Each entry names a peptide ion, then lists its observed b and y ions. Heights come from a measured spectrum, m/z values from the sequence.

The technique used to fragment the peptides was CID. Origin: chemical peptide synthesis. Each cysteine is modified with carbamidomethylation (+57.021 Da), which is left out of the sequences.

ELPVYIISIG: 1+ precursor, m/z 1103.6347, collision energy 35
602.318 : 2 "b5"
715.403 : 18 "b6"
828.487 : 31 "b7"
861.508 : 7 "y8"
915.519 : 36 "b8"
1028.603 : 100 "b9"

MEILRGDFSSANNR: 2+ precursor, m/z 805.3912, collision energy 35
261.090 : 6 "b2"
374.174 : 8 "b3"
403.205 : 1 "y3"
474.242 : 3 "y4"
484.215 : 1 "y9^2"
487.258 : 1 "b4"
561.274 : 6 "y5"
562.266 : 5 "y10^2"
618.808 : 3 "y11^2"
643.360 : 15 "b5"
648.306 : 10 "y6"
661.314 : 2 "b12^2"
675.350 : 100 "y12^2"
700.381 : 5 "b6"
718.335 : 8 "b13^2"
739.871 : 4 "y13^2"
795.374 : 35 "y7"
815.408 : 62 "b7"
910.401 : 6 "y8"
962.476 : 8 "b8"
967.423 : 40 "y9"
1049.508 : 6 "b9"
1136.541 : 4 "b10"
1207.578 : 7 "b11"
1321.620 : 6 "b12"
1435.663 : 8 "b13"

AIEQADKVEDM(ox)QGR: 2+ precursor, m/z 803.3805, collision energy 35
232.140 : 1 "y2"
314.171 : 4 "b3"
360.199 : 4 "y3"
425.690 : 3 "y7^2"
442.230 : 5 "b4"
489.737 : 4 "y8^2"
507.234 : 82 "y4"
513.267 : 13 "b5"
582.769 : 4 "y10^2"
622.261 : 26 "y5"
623.785 : 4 "b11^2"
628.294 : 26 "b6"
646.799 : 15 "y11^2"
687.814 : 19 "b12^2"
711.320 : 28 "y12^2"
751.304 : 56 "y6"
756.389 : 9 "b7"
767.862 : 3 "y13^2"
850.372 : 48 "y7"
855.457 : 35 "b8"
978.467 : 51 "y8"
984.500 : 17 "b9"
1093.494 : 31 "y9"
1099.527 : 100 "b10"
1164.531 : 18 "y10"
1246.562 : 2 "b11"
1292.590 : 4 "y11"
1374.621 : 2 "b12"
1421.633 : 2 "y12"

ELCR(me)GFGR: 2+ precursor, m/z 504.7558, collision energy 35
175.119 : 8 "y1"
232.140 : 8 "y2"
243.134 : 2 "b2"
303.677 : 6 "y5^2"
379.209 : 9 "y3"
383.693 : 10 "y6^2"
389.189 : 2 "b6^2"
403.165 : 4 "b3"
417.700 : 6 "b7^2"
436.230 : 59 "y4"
440.235 : 100 "y7^2"
573.281 : 7 "b4"
606.347 : 1 "y5"
630.303 : 3 "b5"
766.378 : 1 "y6"
777.371 : 8 "b6"
834.393 : 19 "b7"

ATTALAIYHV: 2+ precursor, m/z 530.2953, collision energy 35
173.092 : 2 "b2"
255.145 : 14 "y2"
274.140 : 1 "b3"
301.668 : 2 "y5^2"
345.177 : 7 "b4"
358.211 : 1 "y6^2"
393.729 : 1 "y7^2"
418.208 : 26 "y3"
444.253 : 8 "y8^2"
458.261 : 27 "b5"
471.756 : 100 "b9^2"
494.777 : 8 "y9^2"
602.330 : 45 "y5"
642.382 : 16 "b7"
715.414 : 19 "y6"
786.451 : 7 "y7"
805.445 : 9 "b8"
887.499 : 13 "y8"
942.504 : 29 "b9"

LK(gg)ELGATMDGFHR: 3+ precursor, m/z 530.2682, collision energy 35
156.593 : 3 "y2^2"
175.119 : 7 "y1"
230.127 : 3 "y3^2"
243.140 : 5 "b3^2"
258.638 : 28 "y4^2"
299.682 : 3 "b4^2"
312.178 : 18 "y2"
316.151 : 13 "y5^2"
328.192 : 2 "b5^2"
356.229 : 14 "b2"
363.711 : 2 "b6^2"
381.671 : 27 "y6^2"
414.235 : 13 "b7^2"
432.195 : 47 "y7^2"
459.246 : 16 "y3"
467.714 : 8 "y8^2"
479.755 : 3 "b8^2"
485.272 : 15 "b3"
496.224 : 15 "y9^2"
516.268 : 58 "y4"
552.766 : 11 "y10^2"
565.779 : 2 "b10^2"
598.356 : 10 "b4"
617.288 : 56 "y11^2"
631.295 : 100 "y5"
639.313 : 2 "b11^2"
655.377 : 9 "b5"
707.843 : 9 "b12^2"
726.414 : 36 "b6"
738.357 : 24 "y12^2"
762.335 : 33 "y6"
827.462 : 33 "b7"
863.383 : 9 "y7"
958.503 : 2 "b8"
991.441 : 2 "y9"
1073.530 : 6 "b9"
1130.551 : 1 "b10"

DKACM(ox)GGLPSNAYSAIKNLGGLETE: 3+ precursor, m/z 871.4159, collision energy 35
249.108 : 2 "y2"
378.151 : 6 "y3"
548.256 : 4 "y5"
605.278 : 9 "y6"
609.766 : 2 "b12^2"
679.254 : 2 "b6"
691.297 : 8 "b13^2"
697.862 : 2 "y13^2"
718.362 : 3 "y7"
733.380 : 2 "y14^2"
734.813 : 5 "b14^2"
736.275 : 4 "b7"
770.332 : 8 "b15^2"
790.402 : 5 "y15^2"
826.874 : 23 "b16^2"
832.405 : 9 "y8"
833.918 : 3 "y16^2"
849.359 : 20 "b8"
882.444 : 3 "y17^2"
890.921 : 5 "b17^2"
938.986 : 2 "y18^2"
947.943 : 7 "b18^2"
960.500 : 14 "y9"
996.008 : 3 "y20^2"
1004.485 : 64 "b19^2"
1033.444 : 45 "b10"
1061.506 : 20 "b21^2"
1069.525 : 1 "y21^2"
1073.584 : 6 "y10"
1118.048 : 100 "b22^2"
1144.621 : 4 "y11"
1147.487 : 3 "b11"
1149.541 : 2 "y22^2"
1182.570 : 61 "b23^2"
1185.059 : 4 "y23^2"
1218.524 : 1 "b12"
1231.653 : 4 "y12"
1233.094 : 4 "b24^2"
1381.588 : 2 "b13"
1394.716 : 2 "y13"
1652.741 : 1 "b16"

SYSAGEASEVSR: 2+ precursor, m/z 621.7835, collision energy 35
251.103 : 24 "b2"
262.151 : 27 "y2"
338.135 : 15 "b3"
361.219 : 24 "y3"
389.190 : 3 "y7^2"
409.172 : 11 "b4"
417.701 : 4 "y8^2"
453.220 : 4 "y9^2"
466.193 : 7 "b5"
490.262 : 51 "y4"
496.736 : 66 "y10^2"
577.294 : 98 "y5"
578.267 : 58 "y11^2"
595.236 : 32 "b6"
648.331 : 100 "y6"
666.273 : 21 "b7"
753.305 : 19 "b8"
777.374 : 25 "y7"
834.395 : 66 "y8"
882.348 : 6 "b9"
905.432 : 58 "y9"
981.416 : 28 "b10"
992.464 : 80 "y10"
1068.448 : 21 "b11"

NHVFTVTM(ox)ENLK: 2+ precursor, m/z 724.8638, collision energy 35
252.109 : 25 "b2"
260.197 : 1 "y2"
351.178 : 38 "b3"
374.240 : 3 "y3"
498.246 : 11 "b4"
503.282 : 4 "y4"
595.269 : 1 "b10^2"
599.294 : 6 "b5"
650.318 : 7 "y5"
651.811 : 3 "b11^2"
667.842 : 10 "y11^2"
698.362 : 21 "b6"
751.365 : 23 "y6"
799.410 : 3 "b7"
850.434 : 13 "y7"
946.445 : 2 "b8"
951.482 : 34 "y8"
1075.488 : 4 "b9"
1098.550 : 100 "y9"
1189.531 : 2 "b10"
1197.618 : 52 "y10"
1302.615 : 7 "b11"

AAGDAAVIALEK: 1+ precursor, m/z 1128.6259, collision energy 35
315.130 : 1 "b4"
386.167 : 7 "b5"
389.239 : 6 "y3"
457.204 : 15 "b6"
460.277 : 63 "y4"
556.273 : 40 "b7"
573.361 : 70 "y5"
669.357 : 79 "b8"
672.429 : 31 "y6"
740.394 : 100 "b9"
743.466 : 17 "y7"
814.503 : 90 "y8"
853.478 : 50 "b10"
929.530 : 7 "y9"
982.520 : 47 "b11"
986.552 : 29 "y10"
1057.589 : 3 "y11"

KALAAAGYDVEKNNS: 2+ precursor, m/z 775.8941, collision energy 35
313.223 : 7 "b3"
334.136 : 8 "y3"
384.261 : 21 "b4"
455.298 : 38 "b5"
462.231 : 34 "y4"
480.761 : 1 "b10^2"
484.720 : 10 "y8^2"
513.230 : 2 "y9^2"
526.335 : 48 "b6"
545.282 : 1 "b11^2"
548.749 : 3 "y10^2"
583.356 : 21 "b7"
584.267 : 8 "y11^2"
591.273 : 26 "y5"
609.330 : 8 "b12^2"
619.786 : 2 "y12^2"
666.351 : 76 "b13^2"
676.328 : 3 "y13^2"
690.342 : 40 "y6"
711.847 : 3 "y14^2"
723.373 : 100 "b14^2"
746.420 : 46 "b8"
805.369 : 28 "y7"
861.446 : 68 "b9"
960.515 : 61 "b10"
968.432 : 16 "y8"
1025.453 : 78 "y9"
1089.557 : 94 "b11"
1096.491 : 54 "y10"
1167.528 : 39 "y11"
1217.652 : 53 "b12"
1238.565 : 25 "y12"
1331.695 : 4 "b13"
1351.649 : 17 "y13"
1422.686 : 19 "y14"

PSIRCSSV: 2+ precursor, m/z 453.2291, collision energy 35
185.092 : 26 "b2"
205.118 : 20 "y2"
227.642 : 2 "b4^2"
292.150 : 1 "y3"
298.176 : 2 "b3"
307.658 : 6 "b5^2"
351.174 : 15 "b6^2"
361.187 : 3 "y6^2"
394.690 : 100 "b7^2"
404.703 : 39 "y7^2"
608.282 : 33 "y5"
614.308 : 11 "b5"
701.340 : 36 "b6"
721.366 : 75 "y6"
788.372 : 40 "b7"
808.398 : 76 "y7"